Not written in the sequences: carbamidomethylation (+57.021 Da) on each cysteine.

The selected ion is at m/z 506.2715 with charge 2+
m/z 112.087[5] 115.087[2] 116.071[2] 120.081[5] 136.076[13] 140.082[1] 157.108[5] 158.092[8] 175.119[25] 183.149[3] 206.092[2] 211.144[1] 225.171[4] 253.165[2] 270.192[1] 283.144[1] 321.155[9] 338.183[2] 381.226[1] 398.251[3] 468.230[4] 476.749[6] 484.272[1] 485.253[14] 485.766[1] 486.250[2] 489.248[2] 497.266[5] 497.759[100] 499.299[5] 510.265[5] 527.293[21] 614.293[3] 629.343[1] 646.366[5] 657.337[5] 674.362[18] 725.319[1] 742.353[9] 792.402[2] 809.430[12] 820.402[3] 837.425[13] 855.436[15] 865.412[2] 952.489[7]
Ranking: {"RLQEFYR": "99%"}
Molecular formula: C46H70N14O12
Monoisotopic mass: 1010.5298 Da
Error: -1.3 ppm
Order not shown by the fragments: none
Peak assignments: 112.087 (Imm-R-NH3), 120.081 (Imm-F), 136.076 (Imm-Y), 157.108 (y1-H2O), 158.092 (y1-NH3), 175.119 (y1), 253.165 (b2-NH3), 270.192 (b2), 321.155 (y2-NH3), 338.183 (y2), 381.226 (b3-NH3), 398.251 (b3), 485.253 (y3), 497.266 (p-H2O++), 497.759 (p-NH3++), 499.299 (a4), 510.265 (b4-NH3), 527.293 (b4), 614.293 (y4), 646.366 (a5), 657.337 (b5-NH3), 674.362 (b5), 725.319 (y5-NH3), 742.353 (y5), 809.430 (a6), 820.402 (b6-NH3), 837.425 (b6), 855.436 (y6)

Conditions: Precursor fragmentation: HCD. These are synthetic peptides, not a digest.